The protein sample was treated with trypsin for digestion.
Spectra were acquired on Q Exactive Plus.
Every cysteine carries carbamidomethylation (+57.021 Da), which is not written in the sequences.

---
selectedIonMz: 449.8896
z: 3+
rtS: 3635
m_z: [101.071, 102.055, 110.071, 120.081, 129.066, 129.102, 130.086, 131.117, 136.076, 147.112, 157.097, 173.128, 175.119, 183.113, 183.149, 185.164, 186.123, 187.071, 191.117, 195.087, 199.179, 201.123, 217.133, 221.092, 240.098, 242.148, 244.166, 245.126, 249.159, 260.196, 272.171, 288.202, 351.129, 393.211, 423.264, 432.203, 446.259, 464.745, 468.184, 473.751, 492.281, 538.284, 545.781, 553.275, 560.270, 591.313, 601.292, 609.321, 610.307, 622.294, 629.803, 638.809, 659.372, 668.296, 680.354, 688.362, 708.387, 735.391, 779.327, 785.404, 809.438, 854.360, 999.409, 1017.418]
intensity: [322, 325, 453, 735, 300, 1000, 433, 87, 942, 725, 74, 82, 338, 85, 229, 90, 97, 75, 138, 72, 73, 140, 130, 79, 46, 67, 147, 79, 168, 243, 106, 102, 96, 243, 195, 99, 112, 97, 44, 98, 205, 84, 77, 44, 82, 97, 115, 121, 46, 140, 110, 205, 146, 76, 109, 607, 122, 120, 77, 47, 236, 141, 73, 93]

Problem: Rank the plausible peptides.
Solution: AGESGHTVADYLK (prob. 0.99)

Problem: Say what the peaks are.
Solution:
y1-H2O 129.10
imm. Y 136.08
y1 147.11
imm. H 110.07
y1-NH3 130.09
imm. E 102.06
a2 101.07
b2 129.07
y2 260.20
y7 809.44
y12^2+ 638.81
y3 423.26
internal TV 201.12
y6 708.39
y5 609.32
y11-H2O^2+ 601.29
y12-H2O^2+ 629.80
y8^2+ 473.75
y8-H2O^2+ 464.75
y5-H2O 591.31
internal TV-H2O 183.11
y4 538.28
internal TV-CO 173.13
y10^2+ 545.78
internal GE 187.07
internal GH 195.09
y11^2+ 610.31
b3-H2O 240.10

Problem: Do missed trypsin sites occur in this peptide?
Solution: Missed cleavages: none.